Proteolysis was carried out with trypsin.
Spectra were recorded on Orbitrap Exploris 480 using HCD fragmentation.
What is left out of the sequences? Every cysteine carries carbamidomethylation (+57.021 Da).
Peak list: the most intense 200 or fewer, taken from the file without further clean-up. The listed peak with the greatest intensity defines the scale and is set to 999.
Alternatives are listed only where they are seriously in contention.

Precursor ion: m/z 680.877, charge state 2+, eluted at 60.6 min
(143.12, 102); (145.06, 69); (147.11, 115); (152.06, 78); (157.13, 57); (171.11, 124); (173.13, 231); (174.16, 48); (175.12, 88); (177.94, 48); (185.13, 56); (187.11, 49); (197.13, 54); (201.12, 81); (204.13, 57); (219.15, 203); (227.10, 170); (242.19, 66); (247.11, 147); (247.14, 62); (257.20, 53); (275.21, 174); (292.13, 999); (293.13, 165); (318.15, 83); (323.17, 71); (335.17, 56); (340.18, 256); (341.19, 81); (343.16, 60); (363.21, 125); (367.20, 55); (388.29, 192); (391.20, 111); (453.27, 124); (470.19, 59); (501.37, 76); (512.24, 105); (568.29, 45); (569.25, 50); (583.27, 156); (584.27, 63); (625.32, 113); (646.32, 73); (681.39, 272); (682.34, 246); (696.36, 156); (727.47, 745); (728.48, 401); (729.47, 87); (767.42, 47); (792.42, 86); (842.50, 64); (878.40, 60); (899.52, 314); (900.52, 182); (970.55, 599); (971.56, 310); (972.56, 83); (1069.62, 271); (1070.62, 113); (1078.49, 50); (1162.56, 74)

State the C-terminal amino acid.
K = lysine.

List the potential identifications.
SGFVAGDPEILKK
Conf.: very high, 99%

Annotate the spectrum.
292.13 b3 | 727.47 y6 | 970.55 y9 | 728.48 y6 iso1 | 899.52 y8 | 971.56 y9 iso1 | 1069.62 y10 | 340.18 int(PEI) | 219.15 int(FV-CO) | 388.29 y3 | 275.21 y2 | 227.10 int(PE) | 293.13 b3 iso1 | 453.27 int(PEIL) | 171.11 int(VA) | 147.11 y1 | 1070.62 y10 iso1 | 391.20 b4 | 143.12 int(VA-CO) | 972.56 y9 iso2 | 341.19 int(PEI) iso1 | 501.37 y4 | 145.06 b2 | 242.19 int(LK) | 842.50 y7 | 247.14 int(FV) | 343.16 int(VAGD) | 257.20 y2-H2O

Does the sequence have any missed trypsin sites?
Yes, 1: after K12.

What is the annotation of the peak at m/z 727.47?
You are looking at y6 at m/z 727.47, which corresponds to the last 6 residues (PEILKK), charge 1+.